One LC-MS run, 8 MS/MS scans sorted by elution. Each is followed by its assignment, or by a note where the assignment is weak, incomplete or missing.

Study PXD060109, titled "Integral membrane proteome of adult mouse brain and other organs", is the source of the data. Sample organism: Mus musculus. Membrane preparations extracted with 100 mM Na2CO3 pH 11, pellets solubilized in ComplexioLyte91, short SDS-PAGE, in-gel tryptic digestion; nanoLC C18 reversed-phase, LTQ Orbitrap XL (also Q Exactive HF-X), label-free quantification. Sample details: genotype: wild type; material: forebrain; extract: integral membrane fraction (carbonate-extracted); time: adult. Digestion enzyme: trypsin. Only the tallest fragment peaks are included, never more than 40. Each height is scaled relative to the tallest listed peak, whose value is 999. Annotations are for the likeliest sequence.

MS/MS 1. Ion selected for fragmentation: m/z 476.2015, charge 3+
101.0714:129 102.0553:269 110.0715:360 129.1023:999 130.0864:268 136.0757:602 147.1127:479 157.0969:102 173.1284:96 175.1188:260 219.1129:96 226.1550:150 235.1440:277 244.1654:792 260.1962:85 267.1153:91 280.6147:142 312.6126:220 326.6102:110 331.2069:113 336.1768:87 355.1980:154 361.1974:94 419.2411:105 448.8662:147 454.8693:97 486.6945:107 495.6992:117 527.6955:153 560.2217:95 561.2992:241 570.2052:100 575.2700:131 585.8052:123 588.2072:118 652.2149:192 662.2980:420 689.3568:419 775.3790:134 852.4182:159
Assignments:
mz,ion
147.1127,y1 +K
244.1654,y2 +P
575.2700,y5 +SDE
662.2980,y6 +S
775.3790,y7 +L
652.2149,b5
326.6102,b5²⁺
527.6955,b9²⁺
129.1023,y1-H2O
130.0864,y1-NH3
226.1550,y2-H2O
355.1980,y3-H2O
454.8693,precursor-CH4SO³⁺
102.0553,imm E
110.0715,imm H
ID: (+27.99)-M(+15.99)HDSHLSSDEPK (prob. 65%) / M(+15.99)HDS(+27.99)HLSSDEPK (prob. 10%) / (+27.99)-MHDSH(+15.99)LSSDEPK (prob. 5%) / (+27.99)-MH(+15.99)DSHLSSDEPK (prob. 5%)
Neutral mass: 1425.583 Da

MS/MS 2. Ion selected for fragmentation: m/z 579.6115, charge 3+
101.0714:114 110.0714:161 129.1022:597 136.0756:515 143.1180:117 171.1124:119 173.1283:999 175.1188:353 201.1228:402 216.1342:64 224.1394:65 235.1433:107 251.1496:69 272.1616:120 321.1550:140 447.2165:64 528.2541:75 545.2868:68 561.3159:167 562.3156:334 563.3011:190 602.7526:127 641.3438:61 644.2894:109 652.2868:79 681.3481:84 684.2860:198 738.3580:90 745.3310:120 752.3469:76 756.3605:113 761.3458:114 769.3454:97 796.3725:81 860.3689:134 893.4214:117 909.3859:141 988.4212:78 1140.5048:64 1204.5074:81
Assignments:
mz,ion
175.1188,y1 +R
528.2541,y4 +HS(+27.99)T
641.3438,y5 +I
756.3605,y6 +D
893.4214,y7 +H
447.2165,y7²⁺
761.3458,y12²⁺
216.1342,b2 +SK
738.3580,y6-H2O
752.3469,y12-H2O²⁺
101.0714,imm Q
110.0714,imm H
ID: SKEEQELHDIHS(+27.99)TR (prob. 25%) / SKEEQELHDIHST(+27.99)R (prob. 15%)
Neutral mass: 1735.813 Da

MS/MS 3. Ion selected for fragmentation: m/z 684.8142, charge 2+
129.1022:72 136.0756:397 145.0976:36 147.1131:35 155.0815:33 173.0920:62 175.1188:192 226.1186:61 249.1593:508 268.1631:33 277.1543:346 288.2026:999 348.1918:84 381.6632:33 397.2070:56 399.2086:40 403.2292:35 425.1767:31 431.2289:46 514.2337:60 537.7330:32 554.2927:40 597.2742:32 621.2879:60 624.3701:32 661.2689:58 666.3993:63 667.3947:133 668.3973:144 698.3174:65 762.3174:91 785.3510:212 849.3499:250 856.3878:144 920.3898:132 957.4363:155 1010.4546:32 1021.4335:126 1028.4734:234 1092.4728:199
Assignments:
mz,ion
175.1188,y1 +R
399.2086,y3 +H(+15.99)A
514.2337,y4 +D
661.2689,y5 +M(+15.99)
762.3174,y6 +T
381.6632,y6²⁺
849.3499,y7 +S
425.1767,y7²⁺
920.3898,y8 +A
1021.4335,y9 +T
1092.4728,y10 +A
277.1543,b2 +YL
348.1918,b3 +A
597.2742,y5-CH4SO
698.3174,y6-CH4SO
785.3510,y7-CH4SO
856.3878,y8-CH4SO
957.4363,y9-CH4SO
1028.4734,y10-CH4SO
537.7330,y10-H2O²⁺
431.2289,b4-H2O
249.1593,a2
145.0976,int(AT-CO)
155.0815,int(AT-H2O)
173.0920,int(AT)
136.0756,imm Y
ID: YLATASTM(+15.99)DH(+15.99)AR (prob. 75%)
Neutral mass: 1367.614 Da

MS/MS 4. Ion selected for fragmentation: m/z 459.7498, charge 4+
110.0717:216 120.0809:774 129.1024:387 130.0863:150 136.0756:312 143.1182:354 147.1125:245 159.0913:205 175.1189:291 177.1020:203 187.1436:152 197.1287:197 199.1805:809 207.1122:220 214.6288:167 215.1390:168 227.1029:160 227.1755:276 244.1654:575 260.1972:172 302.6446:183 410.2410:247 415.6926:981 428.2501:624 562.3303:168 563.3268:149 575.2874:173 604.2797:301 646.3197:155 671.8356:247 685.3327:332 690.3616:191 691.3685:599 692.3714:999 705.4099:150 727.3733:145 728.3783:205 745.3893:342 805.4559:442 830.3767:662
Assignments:
mz,ion
175.1189,y1 +R
604.2797,y4 +HT(+27.99)Y
302.6446,y4²⁺
830.3767,y6 +PE
415.6926,y6²⁺
727.3733,y13-H2O²⁺
410.2410,b8-NH3²⁺
110.0717,imm H
136.0756,imm Y
ID: KHVLSGTLGIPEHT(+27.99)YR (prob. 40%)
Neutral mass: 1834.970 Da

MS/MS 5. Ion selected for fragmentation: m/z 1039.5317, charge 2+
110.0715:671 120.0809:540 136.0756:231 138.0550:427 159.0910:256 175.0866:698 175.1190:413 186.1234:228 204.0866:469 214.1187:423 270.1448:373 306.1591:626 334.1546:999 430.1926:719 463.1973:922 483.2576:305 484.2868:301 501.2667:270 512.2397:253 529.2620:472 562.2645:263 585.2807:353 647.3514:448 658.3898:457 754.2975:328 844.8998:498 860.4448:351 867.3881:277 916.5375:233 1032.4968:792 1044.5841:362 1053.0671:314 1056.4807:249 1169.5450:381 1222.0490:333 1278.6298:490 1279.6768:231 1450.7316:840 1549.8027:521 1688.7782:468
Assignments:
mz,ion
484.2868,y4
647.3514,y5 +Y
1044.5841,y10
1450.7316,y14
1549.8027,y15 +V
430.1926,b4
529.2620,b5 +V
512.2397,b5-NH3
501.2667,a5
110.0715,imm H
120.0809,imm F
136.0756,imm Y
ID: (+27.99)-TSVNVVGDSFGAGIVYHLSK (prob. 15%) / TS(+27.99)VNVVGDSFGAGIVYHLSK (prob. 10%) / T(+27.99)SVNVVGDSFGAGIVYHLSK (prob. 5%)
Neutral mass: 2077.049 Da

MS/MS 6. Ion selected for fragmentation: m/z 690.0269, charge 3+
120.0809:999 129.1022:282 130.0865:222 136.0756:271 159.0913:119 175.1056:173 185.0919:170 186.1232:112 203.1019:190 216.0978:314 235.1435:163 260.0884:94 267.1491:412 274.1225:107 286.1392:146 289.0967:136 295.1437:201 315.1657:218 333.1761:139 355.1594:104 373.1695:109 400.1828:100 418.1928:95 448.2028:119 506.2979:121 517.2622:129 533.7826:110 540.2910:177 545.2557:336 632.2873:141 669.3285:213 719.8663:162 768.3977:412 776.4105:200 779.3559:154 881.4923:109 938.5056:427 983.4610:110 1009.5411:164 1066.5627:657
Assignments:
mz,ion
540.2910,y4
669.3285,y5 +E
768.3977,y6 +V
881.4923,y7 +I
938.5056,y8 +G
1009.5411,y9 +A
1066.5627,y10 +G
533.7826,y10²⁺
719.8663,y14²⁺
776.4105,y15²⁺ +L
203.1019,b2 +TT
418.1928,b4 +TN
517.2622,b5 +V
185.0919,b2-H2O
286.1392,b3-H2O
400.1828,b4-H2O
175.1056,a2
216.0978,int(TN)
260.0884,int(GDS)
315.1657,int(TNV)
373.1695,int(LGDS)
ID: TTTNVLGDSLGAGIVEHLS(+27.99)R (prob. 85%)
Matched intensity: 51%
Neutral mass: 2067.059 Da

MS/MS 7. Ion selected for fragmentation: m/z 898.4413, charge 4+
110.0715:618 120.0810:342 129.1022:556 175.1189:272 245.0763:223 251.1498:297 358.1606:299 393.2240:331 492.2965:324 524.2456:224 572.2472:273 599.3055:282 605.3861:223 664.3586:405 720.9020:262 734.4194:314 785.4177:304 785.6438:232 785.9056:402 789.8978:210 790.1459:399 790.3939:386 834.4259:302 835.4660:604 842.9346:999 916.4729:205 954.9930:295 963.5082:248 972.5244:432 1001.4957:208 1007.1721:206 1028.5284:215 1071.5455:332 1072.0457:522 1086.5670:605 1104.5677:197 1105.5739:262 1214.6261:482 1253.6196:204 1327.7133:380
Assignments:
mz,ion
175.1189,y1 +R
393.2240,y3 +FA
492.2965,y4 +V
734.4194,y6 +EI
835.4660,y7 +T
972.5244,y8 +H
1086.5670,y9 +N
1214.6261,y10 +Q
1327.7133,y11 +L
664.3586,y11²⁺
720.9020,y12²⁺ +I
785.4177,y13²⁺ +E
842.9346,y14²⁺ +D
963.5082,y16²⁺ +QI
1071.5455,y18²⁺ +SE
1007.1721,y26³⁺
572.2472,b5
599.3055,y10-NH3²⁺
834.4259,y14-NH3²⁺
954.9930,y16-NH3²⁺
245.0763,int(DE)
251.1498,int(IH)
358.1606,int(IDE)
110.0715,imm H
120.0810,imm F
1072.0457,y18²⁺ iso1
ID: AC(+47.98)VIHGTDLKDFTSEQIDEILQNHTEIVFAR (prob. 80%)
Neutral mass: 3589.736 Da

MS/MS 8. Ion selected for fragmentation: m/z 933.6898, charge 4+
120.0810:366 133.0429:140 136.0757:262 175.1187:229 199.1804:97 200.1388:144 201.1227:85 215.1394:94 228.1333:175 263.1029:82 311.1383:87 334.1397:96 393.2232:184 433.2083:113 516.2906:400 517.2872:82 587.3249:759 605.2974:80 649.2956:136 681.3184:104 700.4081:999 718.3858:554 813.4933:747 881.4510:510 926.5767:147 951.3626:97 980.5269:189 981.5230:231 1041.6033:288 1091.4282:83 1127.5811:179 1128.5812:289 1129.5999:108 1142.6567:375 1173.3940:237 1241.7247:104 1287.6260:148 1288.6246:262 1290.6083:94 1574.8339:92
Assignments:
mz,ion
175.1187,y1 +R
516.2906,y4 +NNL
587.3249,y5 +A
700.4081,y6 +I
813.4933,y7 +I
926.5767,y8 +I
1041.6033,y9 +D
1142.6567,y10 +T
1241.7247,y11 +V
1574.8339,y14 +FDA
951.3626,b7
1173.3940,b9 +C(+47.98)A
215.1394,a2
200.1388,int(NI-CO)
201.1227,int(VT)
228.1333,int(NI)
263.1029,int(FD)
334.1397,int(FDA)
433.2083,int(VFDA)
120.0810,imm F
133.0429,imm C(cam)
136.0757,imm Y
ID: EIYC(+57.02)HM(+15.99)TC(+47.98)ATDTNNIQVVFDAVTDIIIANNLR (prob. 35%)
Neutral mass: 3730.730 Da